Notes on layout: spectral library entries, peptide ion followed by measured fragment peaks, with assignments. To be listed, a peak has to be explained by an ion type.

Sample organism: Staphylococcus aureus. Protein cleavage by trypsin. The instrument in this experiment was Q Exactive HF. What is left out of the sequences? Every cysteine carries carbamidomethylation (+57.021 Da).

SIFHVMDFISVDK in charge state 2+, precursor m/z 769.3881
110.072	100	immonium H
120.081	95	immonium F
129.102	46	y1-H2O
130.086	28	y1-NH3
147.113	37	y1
173.129	41	a2
183.113	20	b2-H2O
201.123	42	b2
262.140	33	y2
394.142	11	int MDF
448.241	25	y4
485.250	26	b4
584.318	16	b5
830.382	13	b7
954.459	11	y8
977.458	9	b8
1053.527	12	y9
Match probability: 0.99